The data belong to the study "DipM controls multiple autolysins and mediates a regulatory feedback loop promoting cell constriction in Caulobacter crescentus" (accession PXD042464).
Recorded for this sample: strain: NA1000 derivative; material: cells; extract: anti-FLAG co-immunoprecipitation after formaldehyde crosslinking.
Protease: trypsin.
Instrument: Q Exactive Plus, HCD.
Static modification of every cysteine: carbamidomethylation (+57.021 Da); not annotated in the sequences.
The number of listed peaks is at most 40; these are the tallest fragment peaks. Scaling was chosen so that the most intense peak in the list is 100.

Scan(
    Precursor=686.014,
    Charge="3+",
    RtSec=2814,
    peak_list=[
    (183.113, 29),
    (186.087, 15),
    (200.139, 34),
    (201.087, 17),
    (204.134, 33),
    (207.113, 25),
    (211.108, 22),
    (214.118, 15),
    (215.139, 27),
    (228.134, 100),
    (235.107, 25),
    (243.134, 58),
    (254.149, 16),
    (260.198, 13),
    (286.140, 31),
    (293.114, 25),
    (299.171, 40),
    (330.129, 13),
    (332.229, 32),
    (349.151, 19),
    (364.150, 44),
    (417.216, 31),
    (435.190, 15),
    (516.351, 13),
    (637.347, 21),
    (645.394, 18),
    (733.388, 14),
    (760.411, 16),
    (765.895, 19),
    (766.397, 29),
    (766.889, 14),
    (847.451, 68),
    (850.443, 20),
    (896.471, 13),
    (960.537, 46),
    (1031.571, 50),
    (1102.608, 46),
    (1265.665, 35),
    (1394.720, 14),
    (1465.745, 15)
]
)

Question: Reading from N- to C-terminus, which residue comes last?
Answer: Lysine (K).

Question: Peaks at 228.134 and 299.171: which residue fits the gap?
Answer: Gap of 71.037 observed, consistent with residue mass 71.037 for alanine (A).

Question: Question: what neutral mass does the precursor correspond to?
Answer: Result 2055.020 Da; calc: (m/z − 1.00728) × 3.

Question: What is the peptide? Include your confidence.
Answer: INAYEAEYAALSDEALKGK
Est. probability: 0.99

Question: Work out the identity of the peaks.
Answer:
- 204.134: y2+ +GK
- 332.229: y3+ +K
- 516.351: y5+ +AL
- 645.394: y6+ +E
- 760.411: y7+ +D
- 847.451: y8+ +S
- 960.537: y9+ +L
- 1031.571: y10+ +A
- 1102.608: y11+ +A
- 1265.665: y12+ +Y
- 1394.720: y13+ +E
- 1465.745: y14+ +A
- 733.388: y14++
- 228.134: b2+ +IN
- 299.171: b3+ +A
- 211.108: b2-NH3+
- 200.139: a2+
- 186.087: int(NA)
- 201.087: int(EA)
- 207.113: int(AY-CO)
- 235.107: int(AY)
- 293.114: int(YE)
- 330.129: int(EAE)
- 349.151: int(NAY)
- 364.150: int(AYE)
- 435.190: int(AYEA)

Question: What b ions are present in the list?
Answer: b2 and b3.

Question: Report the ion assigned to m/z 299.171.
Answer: At m/z 299.171 the ion is b3+, which denotes the first 3 residues (INA), charge 1+.

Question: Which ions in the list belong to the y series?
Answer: y2, y3, y5, y6, y7, y8, y9, y10, y11, y12, y13 and y14.